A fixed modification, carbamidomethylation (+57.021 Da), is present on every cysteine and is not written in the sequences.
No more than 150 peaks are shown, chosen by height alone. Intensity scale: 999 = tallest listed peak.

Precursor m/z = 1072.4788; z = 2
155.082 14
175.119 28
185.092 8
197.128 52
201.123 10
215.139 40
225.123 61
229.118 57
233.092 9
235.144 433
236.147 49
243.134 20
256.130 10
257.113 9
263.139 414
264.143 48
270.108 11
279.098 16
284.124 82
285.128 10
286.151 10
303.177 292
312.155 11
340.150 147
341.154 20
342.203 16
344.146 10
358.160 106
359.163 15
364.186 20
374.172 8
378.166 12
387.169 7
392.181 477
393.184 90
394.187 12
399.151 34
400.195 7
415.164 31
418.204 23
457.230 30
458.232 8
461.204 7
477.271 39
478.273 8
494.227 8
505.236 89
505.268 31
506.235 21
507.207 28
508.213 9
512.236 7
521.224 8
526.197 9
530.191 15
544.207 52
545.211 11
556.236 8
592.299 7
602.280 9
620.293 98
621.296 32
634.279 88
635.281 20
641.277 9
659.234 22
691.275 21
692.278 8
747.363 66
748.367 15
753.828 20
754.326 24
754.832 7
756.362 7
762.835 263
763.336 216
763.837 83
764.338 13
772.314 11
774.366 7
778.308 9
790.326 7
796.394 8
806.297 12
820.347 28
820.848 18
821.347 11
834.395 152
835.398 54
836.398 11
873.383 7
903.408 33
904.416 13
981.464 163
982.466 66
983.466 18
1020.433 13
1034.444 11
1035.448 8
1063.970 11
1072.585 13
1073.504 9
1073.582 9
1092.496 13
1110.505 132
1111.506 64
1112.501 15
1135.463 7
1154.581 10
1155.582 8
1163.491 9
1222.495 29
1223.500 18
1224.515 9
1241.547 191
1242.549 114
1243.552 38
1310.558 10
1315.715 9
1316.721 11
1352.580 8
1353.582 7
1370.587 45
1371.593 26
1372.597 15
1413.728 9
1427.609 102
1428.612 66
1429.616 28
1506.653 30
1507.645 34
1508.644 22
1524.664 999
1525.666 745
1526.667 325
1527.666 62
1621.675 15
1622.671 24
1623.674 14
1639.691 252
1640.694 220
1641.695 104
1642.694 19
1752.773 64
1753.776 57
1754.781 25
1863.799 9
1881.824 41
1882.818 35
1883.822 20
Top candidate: YVEIDPGEMEFSLESDQR
ID confidence: 0.99
Elemental formula: C92H138N22O35S
Calculated monoisotopic mass: 2142.9416 Da
Error: +0.7 ppm
Protein's organism: Synechocystis sp.
Peak assignments: 155.082: internal-PG, 175.119: y1, 201.123: internal-SL, 215.139: internal-EI-CO, 225.123: internal-EI-H2O, 229.118: internal-VE, 235.144: a2, 236.147: a2 iso1, 243.134: internal-EI, 263.139: b2, 264.143: b2 iso1, 270.108: internal-DPG, 284.124: internal-PGE, 285.128: internal-PGE iso1, 286.151: y2-NH3, 303.177: y2, 340.150: internal-EID-H2O, 341.154: internal-EID-H2O iso1, 342.203: internal-VEI, 358.160: internal-EID, 359.163: internal-EID iso1, 364.186: a3, 374.172: b3-H2O, 392.181: b3, 393.184: b3 iso1, 394.187: b3 iso2, 399.151: internal-DPGE, 400.195: y3-H2O, 415.164: internal-PGEM, 418.204: y3, 457.230: internal-VEID, 458.232: internal-VEID iso1, 477.271: a4, 478.273: a4 iso1, 505.236: y4, 505.268: b4, 506.235: y4 iso1, 544.207: internal-PGEME, 545.211: internal-PGEME iso1, 592.299: a5, 602.280: b5-H2O, 620.293: b5, 621.296: b5 iso1, 634.279: y5, 635.281: y5 iso1, 691.275: internal-PGEMEF, 692.278: internal-PGEMEF iso1, 747.363: y6, 748.367: y6 iso1, 753.828: y13-H2O++, 754.326: y13-NH3++, 754.832: y13-NH3++ iso1, 756.362: b7-H2O, 762.835: y13++, 763.336: y13++ iso1, 763.837: y13++ iso2, 764.338: y13++ iso3, 774.366: b7, 820.347: y14++, 820.848: y14++ iso1, 821.347: y14++ iso2, 834.395: y7, 835.398: y7 iso1, 836.398: y7 iso2, 903.408: b8, 904.416: b8 iso1, 981.464: y8, 982.466: y8 iso1, 983.466: y8 iso2, 1034.444: b9, 1035.448: b9 iso1, 1063.970: precursor-NH3++, 1092.496: y9-H2O, 1110.505: y9, 1111.506: y9 iso1, 1112.501: y9 iso2, 1163.491: b10, 1241.547: y10, 1242.549: y10 iso1, 1243.552: y10 iso2, 1310.558: b11, 1352.580: y11-H2O, 1353.582: y11-H2O iso1, 1370.587: y11, 1371.593: y11 iso1, 1372.597: y11 iso2, 1427.609: y12, 1428.612: y12 iso1, 1429.616: y12 iso2, 1506.653: y13-H2O, 1507.645: y13-NH3, 1508.644: y13-NH3 iso1, 1524.664: y13, 1525.666: y13 iso1, 1526.667: y13 iso2, 1527.666: y13 iso3, 1621.675: y14-H2O, 1622.671: y14-NH3, 1623.674: y14-NH3 iso1, 1752.773: y15, 1753.776: y15 iso1, 1754.781: y15 iso2, 1863.799: y16-H2O, 1881.824: y16, 1882.818: y16 iso1, 1883.822: y16 iso2

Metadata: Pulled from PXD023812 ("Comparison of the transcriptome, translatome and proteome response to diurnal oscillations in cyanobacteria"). The biological material was derived from Synechocystis sp. PCC 6803 substr. GT-I. Recorded for this sample: strain: PCC 6803 substrain GT-I; material: cells; medium: BG-11; setting: turbidostat photobioreactor, artificial day-night light regime, 7% CO2. Proteins were proteolysed with trypsin. Spectra were recorded on Q Exactive HF using HCD fragmentation.